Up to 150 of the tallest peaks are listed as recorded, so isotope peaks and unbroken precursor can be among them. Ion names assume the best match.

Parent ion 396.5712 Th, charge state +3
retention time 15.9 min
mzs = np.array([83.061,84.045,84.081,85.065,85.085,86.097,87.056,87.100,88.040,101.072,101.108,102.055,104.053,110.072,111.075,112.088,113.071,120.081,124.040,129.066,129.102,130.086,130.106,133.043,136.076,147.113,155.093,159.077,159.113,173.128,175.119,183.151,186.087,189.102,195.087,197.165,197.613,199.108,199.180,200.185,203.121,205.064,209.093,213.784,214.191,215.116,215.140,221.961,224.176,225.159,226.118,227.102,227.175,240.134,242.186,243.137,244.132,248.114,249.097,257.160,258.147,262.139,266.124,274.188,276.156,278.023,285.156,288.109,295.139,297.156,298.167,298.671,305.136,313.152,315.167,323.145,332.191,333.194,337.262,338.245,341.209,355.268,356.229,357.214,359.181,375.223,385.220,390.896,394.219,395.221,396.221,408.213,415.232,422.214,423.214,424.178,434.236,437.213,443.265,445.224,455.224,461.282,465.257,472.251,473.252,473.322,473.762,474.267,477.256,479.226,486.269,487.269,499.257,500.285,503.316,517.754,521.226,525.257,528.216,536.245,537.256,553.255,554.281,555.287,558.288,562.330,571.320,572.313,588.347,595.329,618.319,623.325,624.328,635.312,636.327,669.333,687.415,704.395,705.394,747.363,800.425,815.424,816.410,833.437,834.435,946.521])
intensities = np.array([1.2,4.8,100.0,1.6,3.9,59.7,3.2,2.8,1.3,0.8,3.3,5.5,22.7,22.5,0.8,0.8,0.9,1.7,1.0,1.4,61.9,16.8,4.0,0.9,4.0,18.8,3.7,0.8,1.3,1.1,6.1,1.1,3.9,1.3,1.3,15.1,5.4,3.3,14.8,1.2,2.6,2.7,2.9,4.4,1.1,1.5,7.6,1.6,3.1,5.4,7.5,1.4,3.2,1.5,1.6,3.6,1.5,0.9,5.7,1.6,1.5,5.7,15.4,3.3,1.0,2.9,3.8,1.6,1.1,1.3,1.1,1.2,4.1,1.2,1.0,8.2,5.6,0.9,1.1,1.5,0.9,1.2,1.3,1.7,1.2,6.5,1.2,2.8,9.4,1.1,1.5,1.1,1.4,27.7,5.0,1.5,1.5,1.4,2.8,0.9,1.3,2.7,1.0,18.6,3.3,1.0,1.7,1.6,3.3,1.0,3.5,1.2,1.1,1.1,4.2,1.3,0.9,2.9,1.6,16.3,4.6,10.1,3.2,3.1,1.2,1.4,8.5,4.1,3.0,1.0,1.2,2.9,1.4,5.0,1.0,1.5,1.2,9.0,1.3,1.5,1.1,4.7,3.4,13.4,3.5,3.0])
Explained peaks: 147.11 y1 +K; 262.14 y2 +D; 375.22 y3 +L; 503.32 y4 +K; 704.40 y6 +SN; 833.44 y7 +E; 946.52 y8 +I; 473.76 y8(2+); 242.19 b2 +KI; 355.27 b3 +I; 129.10 y1-H2O; 130.09 y1-NH3; 244.13 y2-H2O; 357.21 y3-H2O; 815.42 y7-H2O; 816.41 y7-NH3; 408.21 y7-H2O(2+); 224.18 b2-H2O; 225.16 b2-NH3; 337.26 b3-H2O; 338.25 b3-NH3; 101.11 a1; 214.19 a2; 390.90 precursor-NH3(3+); 356.23 internal NKL; 84.05 imm E-H2O; 84.08 imm K-NH3; 86.10 imm L/I; 87.06 imm N; 88.04 imm D; 102.06 imm E; 85.09 imm K-NH3 iso1; 87.10 imm L/I iso1; 130.11 y1-H2O iso1; 474.27 y8(2+) iso1; 705.39 y6 iso1; 834.44 y7 iso1
Match: KIIESNKLDK
Certainty: 99%
Also possible: none
PTMs: none
Elemental formula: C52H94N14O17
Monoisotopic mass: 1186.6921 Da
Mass error: -0.3 ppm
Intensity explained: 48%
Bonds covered: 7 of 9
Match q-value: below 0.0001
Protein match: type I protein arginine methyltransferase (DPMN_001207, A0A9D4MKI6)
Protein positions: 105-114
Measured neutral mass: 1186.692 Da

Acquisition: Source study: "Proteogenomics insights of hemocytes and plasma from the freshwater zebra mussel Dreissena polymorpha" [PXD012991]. Sample species: Dreissena polymorpha. Proteins were proteolysed with trypsin. Recorded on Q Exactive.